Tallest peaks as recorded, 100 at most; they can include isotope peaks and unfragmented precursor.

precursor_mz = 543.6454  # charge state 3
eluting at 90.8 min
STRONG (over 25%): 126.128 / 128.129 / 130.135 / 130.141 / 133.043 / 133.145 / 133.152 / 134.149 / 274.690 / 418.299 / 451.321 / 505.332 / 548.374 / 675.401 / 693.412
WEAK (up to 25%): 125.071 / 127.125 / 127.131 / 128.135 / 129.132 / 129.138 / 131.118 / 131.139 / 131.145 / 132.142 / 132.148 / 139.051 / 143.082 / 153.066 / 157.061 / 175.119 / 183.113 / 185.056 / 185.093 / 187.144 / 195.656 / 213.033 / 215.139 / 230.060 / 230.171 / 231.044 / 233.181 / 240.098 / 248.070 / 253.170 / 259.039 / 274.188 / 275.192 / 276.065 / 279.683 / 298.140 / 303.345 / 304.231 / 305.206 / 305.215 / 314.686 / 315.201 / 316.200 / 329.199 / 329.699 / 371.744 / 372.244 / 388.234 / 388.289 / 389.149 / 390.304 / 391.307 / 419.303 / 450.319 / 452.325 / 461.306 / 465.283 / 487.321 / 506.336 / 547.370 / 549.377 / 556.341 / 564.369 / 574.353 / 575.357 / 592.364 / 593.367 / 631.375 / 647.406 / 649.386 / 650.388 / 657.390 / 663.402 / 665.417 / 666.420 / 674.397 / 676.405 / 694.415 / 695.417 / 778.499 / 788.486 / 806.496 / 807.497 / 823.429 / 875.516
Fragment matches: 548.374 -> y2, 133.152 -> reporter ion, 451.321 -> y1, 133.145 -> reporter ion, 126.128 -> reporter ion, 693.412 -> b4, 130.135 -> reporter ion, 134.149 -> reporter ion, 128.129 -> reporter ion, 418.299 -> b1, 274.690 -> y2^2+, 130.141 -> reporter ion, 675.401 -> b4-H2O, 133.043 -> immonium C(cam), 505.332 -> b2, 592.364 -> b3, 132.148 -> reporter ion, 131.145 -> reporter ion, 305.215 -> tag ion, 574.353 -> b3-H2O, 549.377 -> y2 isotope, 390.304 -> a1, 131.139 -> reporter ion, 665.417 -> a4, 276.065 -> int. C(cam)D, 694.415 -> b4 isotope, 676.405 -> b4-H2O isotope, 129.132 -> reporter ion, 127.131 -> reporter ion, 129.138 -> reporter ion, 806.496 -> b5, 663.402 -> y3, 132.142 -> reporter ion, 593.367 -> b3 isotope, 788.486 -> b5-H2O, 506.336 -> b2 isotope, 275.192 -> y2^2+ isotope, 127.125 -> reporter ion, 452.325 -> y1 isotope, 575.357 -> b3-H2O isotope, 419.303 -> b1 isotope, 187.144 -> int. TL-CO, 248.070 -> int. C(cam)D-CO, 564.369 -> a3, 128.135 -> reporter ion, 666.420 -> a4 isotope, 778.499 -> a5, 823.429 -> y4, 389.149 -> int. LC(cam)D, 487.321 -> b2-H2O, 215.139 -> int. TL, 695.417 -> b4 2nd isotope, 391.307 -> a1 isotope, 807.497 -> b5 isotope
Peptide matches: {"(tmtpro)-ISSTLC(cam)DPK(tmtpro)": "99%"}
Molecular formula: C58[13C]14H123N13[15N]4O22S
Calculated monoisotopic mass: 1627.9100 Da
Precursor mass error: +2.7 ppm
Matched intensity: 87%
Bond coverage: 8 of 8
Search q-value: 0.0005
From protein: Glutamate receptor ionotropic, delta-2 (Grid2, Q63226)
Protein's organism: Rattus norvegicus
Observed mass: 1627.914 Da
Order not fixed by the main ion series: none

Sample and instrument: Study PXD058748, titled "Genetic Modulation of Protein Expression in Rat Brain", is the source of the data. Sample organism: Rattus norvegicus. Protease: trypsin. Recorded with HCD fragmentation (instrument: Orbitrap Fusion).